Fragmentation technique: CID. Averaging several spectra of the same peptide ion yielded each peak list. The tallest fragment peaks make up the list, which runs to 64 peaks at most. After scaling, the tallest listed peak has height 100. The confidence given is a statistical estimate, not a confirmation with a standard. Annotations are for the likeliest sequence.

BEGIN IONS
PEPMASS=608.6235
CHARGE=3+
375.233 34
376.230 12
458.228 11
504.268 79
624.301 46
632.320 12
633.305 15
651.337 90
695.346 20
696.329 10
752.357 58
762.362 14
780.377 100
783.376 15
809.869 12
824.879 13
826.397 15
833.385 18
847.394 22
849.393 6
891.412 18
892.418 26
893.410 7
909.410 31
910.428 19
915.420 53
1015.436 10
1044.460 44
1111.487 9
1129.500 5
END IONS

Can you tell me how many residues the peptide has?
Residues: 16.

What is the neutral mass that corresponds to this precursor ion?
It comes to 1822.849 Da, via (m/z − 1.00728) × 3.

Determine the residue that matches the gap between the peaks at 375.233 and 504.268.
They sit 129.035 apart, and that matches glutamate (E) (residue mass 129.043).

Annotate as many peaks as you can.
375.233 y3, 376.230 y3 isotope, 504.268 y4, 624.301 b6, 651.337 y5, 752.357 b8, 762.362 y6-H2O, 780.377 y6, 824.879 y14-NH3(2+), 833.385 y14(2+), 891.412 y7-H2O, 909.410 y7, 910.428 y7 isotope, 915.420 b9, 1044.460 b10, 1111.487 y9-H2O, 1129.500 y9

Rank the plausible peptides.
ASTVHQAGYEEFEISR, 99%